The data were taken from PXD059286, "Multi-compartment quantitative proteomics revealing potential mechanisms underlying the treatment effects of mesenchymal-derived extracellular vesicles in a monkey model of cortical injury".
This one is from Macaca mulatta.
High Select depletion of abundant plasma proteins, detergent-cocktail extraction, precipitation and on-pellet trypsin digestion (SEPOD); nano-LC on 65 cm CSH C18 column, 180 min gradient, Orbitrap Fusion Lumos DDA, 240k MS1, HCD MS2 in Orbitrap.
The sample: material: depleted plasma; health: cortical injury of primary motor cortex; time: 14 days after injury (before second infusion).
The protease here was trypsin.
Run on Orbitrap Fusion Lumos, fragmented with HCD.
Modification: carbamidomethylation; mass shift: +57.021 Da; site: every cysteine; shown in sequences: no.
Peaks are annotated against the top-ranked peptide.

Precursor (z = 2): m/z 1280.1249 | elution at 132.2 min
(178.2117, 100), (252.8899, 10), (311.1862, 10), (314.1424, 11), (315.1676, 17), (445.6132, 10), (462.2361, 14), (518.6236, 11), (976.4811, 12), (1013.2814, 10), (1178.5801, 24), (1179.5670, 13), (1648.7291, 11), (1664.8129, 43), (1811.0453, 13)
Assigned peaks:
y(9)	976.48
y(11)	1178.58
y(15)	1664.81
y(21)^2+	1179.57
b(3)	315.17
b(4)	462.24
Best hit: NSLFFSAQPFEITTSTNNEGNLK
Probability correct: 90%
Modifications: none; Formula: C113H171N29O39; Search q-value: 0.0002; Measured neutral mass: 2558.235 Da; Stretches of unproven order: N1-S2, F5-Q8, P9-I12, S15-K23